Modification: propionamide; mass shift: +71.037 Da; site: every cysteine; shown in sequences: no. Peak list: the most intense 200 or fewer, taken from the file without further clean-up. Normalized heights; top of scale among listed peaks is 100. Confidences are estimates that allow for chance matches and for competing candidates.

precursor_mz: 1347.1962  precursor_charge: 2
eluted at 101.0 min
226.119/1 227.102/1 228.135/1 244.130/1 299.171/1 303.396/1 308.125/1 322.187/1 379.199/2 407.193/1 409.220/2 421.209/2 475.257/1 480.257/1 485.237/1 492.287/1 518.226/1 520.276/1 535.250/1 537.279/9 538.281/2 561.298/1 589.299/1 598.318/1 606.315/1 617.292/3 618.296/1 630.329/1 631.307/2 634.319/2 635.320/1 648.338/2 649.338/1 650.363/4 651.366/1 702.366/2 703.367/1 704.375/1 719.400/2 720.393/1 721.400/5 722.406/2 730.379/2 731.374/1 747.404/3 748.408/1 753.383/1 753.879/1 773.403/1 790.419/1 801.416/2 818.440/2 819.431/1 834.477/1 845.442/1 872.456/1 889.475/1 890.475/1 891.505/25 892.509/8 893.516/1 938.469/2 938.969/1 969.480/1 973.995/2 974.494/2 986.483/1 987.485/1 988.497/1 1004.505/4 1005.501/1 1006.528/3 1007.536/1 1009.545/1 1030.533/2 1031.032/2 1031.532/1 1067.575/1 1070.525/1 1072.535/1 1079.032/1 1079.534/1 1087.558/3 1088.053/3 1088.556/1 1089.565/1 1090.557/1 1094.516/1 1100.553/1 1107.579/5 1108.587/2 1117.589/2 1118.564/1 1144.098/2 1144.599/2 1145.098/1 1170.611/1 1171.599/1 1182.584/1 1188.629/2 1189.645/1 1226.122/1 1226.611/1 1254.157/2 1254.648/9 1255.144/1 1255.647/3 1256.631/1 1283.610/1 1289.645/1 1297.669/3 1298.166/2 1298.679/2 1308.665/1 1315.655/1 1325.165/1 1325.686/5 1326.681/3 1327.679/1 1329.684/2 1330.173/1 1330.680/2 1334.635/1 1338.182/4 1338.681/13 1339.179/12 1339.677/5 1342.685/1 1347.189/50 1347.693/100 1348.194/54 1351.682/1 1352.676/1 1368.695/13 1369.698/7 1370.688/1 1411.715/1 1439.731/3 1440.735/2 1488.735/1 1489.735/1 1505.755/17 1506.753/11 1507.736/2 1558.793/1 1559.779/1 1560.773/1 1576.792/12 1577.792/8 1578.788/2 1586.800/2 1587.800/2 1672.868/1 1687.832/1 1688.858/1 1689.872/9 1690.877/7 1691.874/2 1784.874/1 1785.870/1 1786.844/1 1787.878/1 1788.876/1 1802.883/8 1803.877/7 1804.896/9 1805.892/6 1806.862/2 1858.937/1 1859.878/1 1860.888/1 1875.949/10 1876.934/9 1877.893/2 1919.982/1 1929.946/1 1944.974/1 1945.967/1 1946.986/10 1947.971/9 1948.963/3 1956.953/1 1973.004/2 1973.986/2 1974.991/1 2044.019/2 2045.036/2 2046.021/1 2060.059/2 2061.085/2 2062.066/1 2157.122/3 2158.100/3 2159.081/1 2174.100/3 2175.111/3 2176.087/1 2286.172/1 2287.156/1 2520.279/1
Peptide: VSGYLNLAADLAHNFTDGLAIGASFR
Chance of being right: 0.99
Formula: C121H185N33O37 | Monoisotopic mass: 2692.3609 Da | Mass error: +6.3 ppm | Matched intensity: 85% | Bonds covered: 23 of 25 | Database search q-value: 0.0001 | Protein match: Zinc transporter SLC39A7 (SLC39A7, Q92504) | Residues: 317-342 | Protein's organism: Homo sapiens
Identified fragments: 226.119 [b3-H2O]; 228.135 [LN internal]; 244.130 [b3]; 299.171 [NLA internal]; 308.125 [SGY internal]; 322.187 [y2]; 379.199 [a4]; 407.193 [b4]; 409.220 [y3]; 421.209 [SGYL internal]; 480.257 [y4]; 520.276 [b5]; 537.279 [y5]; 538.281 [y5 iso1]; 617.292 [b6-NH3]; 618.296 [b6-NH3 iso1]; 634.319 [b6]; 635.320 [b6 iso1]; 650.363 [y6]; 651.366 [y6 iso1]; 721.400 [y7]; 722.406 [y7 iso1]; 730.379 [b7-NH3]; 747.404 [b7]; 748.408 [b7 iso1]; 753.383 [y14²⁺]; 753.879 [y14²⁺ iso1]; 801.416 [b8-NH3]; 818.440 [b8]; 834.477 [y8]; 845.442 [y16²⁺]; 872.456 [b9-NH3]; 889.475 [b9]; 890.475 [b9 iso1]; 891.505 [y9]; 892.509 [y9 iso1]; 893.516 [y9 iso2]; 938.469 [y18²⁺]; 938.969 [y18²⁺ iso1]; 973.995 [y19²⁺]; 974.494 [y19²⁺ iso1]; 986.483 [b10-H2O]; 987.485 [b10-NH3]; 1004.505 [b10]; 1005.501 [b10 iso1]; 1006.528 [y10]; 1007.536 [y10 iso1]; 1030.533 [y20²⁺]; 1031.032 [y20²⁺ iso1]; 1031.532 [y20²⁺ iso2]; 1079.032 [y21-NH3²⁺]; 1079.534 [y21-NH3²⁺ iso1]; 1087.558 [y21²⁺]; 1088.053 [y21²⁺ iso1]; 1088.556 [y21²⁺ iso2]; 1100.553 [b11-NH3]; 1107.579 [y11]; 1108.587 [y11 iso1]; 1117.589 [b11]; 1144.098 [y22²⁺]; 1144.599 [y22²⁺ iso1]; 1145.098 [y22²⁺ iso2]; 1170.611 [b12-H2O]; 1171.599 [b12-NH3]; 1188.629 [b12]; 1254.648 [y12]; 1255.647 [y12 iso1]; 1297.669 [y25²⁺]; 1298.166 [y25²⁺ iso1]; 1308.665 [b13-NH3]; 1325.686 [b13]; 1326.681 [b13 iso1]; 1327.679 [b13 iso2]; 1338.182 [p-H2O²⁺]; 1338.681 [p-NH3²⁺]; 1339.179 [p-NH3²⁺ iso1]; 1339.677 [p-NH3²⁺ iso2]; 1347.189 [p²⁺]; 1347.693 [p²⁺ iso1]; 1348.194 [p²⁺ iso2]; 1351.682 [y13-NH3]; 1352.676 [y13-NH3 iso1]; 1368.695 [y13]; 1369.698 [y13 iso1]; 1439.731 [b14]; 1440.735 [b14 iso1]; 1488.735 [y14-NH3]; 1489.735 [y14-NH3 iso1]; 1505.755 [y14]; 1506.753 [y14 iso1]; 1558.793 [y15-H2O]; 1559.779 [y15-NH3]; 1560.773 [y15-NH3 iso1]; 1576.792 [y15]; 1577.792 [y15 iso1]; 1578.788 [y15 iso2]; 1586.800 [b15]; 1587.800 [b15 iso1]; 1687.832 [b16]; 1689.872 [y16]; 1690.877 [y16 iso1]; 1691.874 [y16 iso2]; 1784.874 [b17-H2O]; 1785.870 [b17-H2O iso1]; 1787.878 [y17-NH3]; 1788.876 [y17-NH3 iso1]; 1802.883 [b17]; 1803.877 [b17 iso1]; 1804.896 [y17]; 1805.892 [y17 iso1]; 1859.878 [b18]; 1860.888 [b18 iso1]; 1875.949 [y18]; 1929.946 [y19-NH3]; 1946.986 [y19]; 2044.019 [b20]; 2045.036 [b20 iso1]; 2060.059 [y20]; 2157.122 [b21]; 2174.100 [y21]; 2175.111 [y21 iso1]

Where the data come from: Taxonomy: Homo sapiens. Conditions of this sample: material: anti-Flag immunoprecipitate from whole-cell lysate; extract: Flag affinity pull-down, SDS-PAGE gel bands. Enzyme used for proteolysis: trypsin. How were the spectra acquired? On Q Exactive HF, using HCD.